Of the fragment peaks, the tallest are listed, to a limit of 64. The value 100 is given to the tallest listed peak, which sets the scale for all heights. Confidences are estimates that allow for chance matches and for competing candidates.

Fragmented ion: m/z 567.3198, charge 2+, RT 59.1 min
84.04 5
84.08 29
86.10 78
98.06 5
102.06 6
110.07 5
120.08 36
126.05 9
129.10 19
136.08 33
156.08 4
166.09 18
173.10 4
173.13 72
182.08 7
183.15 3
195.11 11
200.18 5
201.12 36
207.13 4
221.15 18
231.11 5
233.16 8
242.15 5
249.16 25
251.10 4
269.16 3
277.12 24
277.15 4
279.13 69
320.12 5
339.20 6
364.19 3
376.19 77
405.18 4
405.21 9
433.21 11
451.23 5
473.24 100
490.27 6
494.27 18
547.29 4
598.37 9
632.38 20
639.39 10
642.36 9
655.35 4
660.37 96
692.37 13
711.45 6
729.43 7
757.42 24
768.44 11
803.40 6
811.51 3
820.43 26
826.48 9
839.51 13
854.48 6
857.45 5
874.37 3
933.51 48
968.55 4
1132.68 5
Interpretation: SIIQRIQEF, 99%
PTMs: none
Theoretical neutral mass: 1132.6241 Da
Share of listed intensity explained: 36%
Cleavages seen: 7 of 8
From protein: Cytosolic Fe-S cluster assembly factor NUBP1 (NUBP1, P53384)
Protein positions: 298-306
Protein's organism: Homo sapiens
Explained peaks:
immonium E-H2O 84.04
immonium L/I 86.10
immonium E 102.06
immonium F 120.08
y1 166.09
a2 173.13
b2 201.12
y2-H2O 277.12
y3-H2O 405.18
b5 598.37
y5 692.37
b6 711.45
y6-NH3 803.40
a7 811.51
y6 820.43
b7 839.51
y7 933.51
b8 968.55

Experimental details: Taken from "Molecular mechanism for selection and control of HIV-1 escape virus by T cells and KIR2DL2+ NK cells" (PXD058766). Species in the dataset: Homo sapiens and Human immunodeficiency virus 1. Conditions of this sample: strain: CD4.221-C*12:02; material: B lymphoblastoid cells; treatment: HIV-1 NL4-3 PolV472A infection; genotype: virus Pol V472A mutant; time: 3 days post infection; extract: HLA class I peptides (W6/32 immunoprecipitation); fraction: odd fraction pool. No protease step here; the peptides were measured undigested. Instrument of acquisition: Q Exactive HF.